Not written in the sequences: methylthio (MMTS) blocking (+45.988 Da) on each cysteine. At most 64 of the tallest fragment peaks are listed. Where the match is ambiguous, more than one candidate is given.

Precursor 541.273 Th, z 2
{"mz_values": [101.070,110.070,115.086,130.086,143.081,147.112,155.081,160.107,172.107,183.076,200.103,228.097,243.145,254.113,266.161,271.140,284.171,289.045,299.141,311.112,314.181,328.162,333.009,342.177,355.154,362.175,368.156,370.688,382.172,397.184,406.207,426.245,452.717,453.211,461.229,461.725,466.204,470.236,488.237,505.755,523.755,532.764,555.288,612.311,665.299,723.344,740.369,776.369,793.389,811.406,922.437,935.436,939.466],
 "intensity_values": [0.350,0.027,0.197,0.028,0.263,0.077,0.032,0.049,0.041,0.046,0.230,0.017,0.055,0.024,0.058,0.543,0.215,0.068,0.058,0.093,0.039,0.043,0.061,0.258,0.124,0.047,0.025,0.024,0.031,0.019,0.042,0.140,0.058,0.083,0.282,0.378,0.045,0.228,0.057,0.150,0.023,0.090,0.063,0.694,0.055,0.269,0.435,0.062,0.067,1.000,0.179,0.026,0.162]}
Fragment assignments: Q immonium at 101.070, H immonium at 110.070, a2 at 115.086, y1-NH3 at 130.086, b2 at 143.081, y1 at 147.112, internal AQ-CO at 172.107, internal AQ at 200.103, a3 at 243.145, b3-NH3 at 254.113, y2-H2O at 266.161, b3 at 271.140, y2 at 284.171, a4 at 314.181, internal QAQ at 328.162, b4 at 342.177, y7-NH3++ at 362.175, y7++ at 370.688, y8++ at 406.207, y4 at 426.245, b5-NH3 at 453.211, y9-H2O++ at 461.229, y9-NH3++ at 461.725, b5 at 470.236, y10++ at 505.755, parent-NH3++ at 532.764, y5 at 555.288, y6 at 612.311, y7-NH3 at 723.344, y7 at 740.369, y8-H2O at 793.389, y8 at 811.406, y9-NH3 at 922.437, b10 at 935.436, y9 at 939.466
Peptide: AAQAQGEAAHK (0.99)
Theoretical neutral mass: 1080.5312 Da; Backbone bonds with an ion: 9 of 10; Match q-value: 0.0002; Protein: DUF148 domain-containing protein (HPBE_LOCUS24191, A0A183GNC2); Species: Heligmosomoides polygyrus; Neutral mass: 1080.531 Da; Order taken from the database: none

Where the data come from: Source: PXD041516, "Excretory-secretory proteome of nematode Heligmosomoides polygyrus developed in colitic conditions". Source species: Heligmosomoides polygyrus bakeri. The sample: material: excretory-secretory products; time: L4 stage (6 days post infection). The sample was digested using trypsin. Instrument used: LTQ Orbitrap Elite.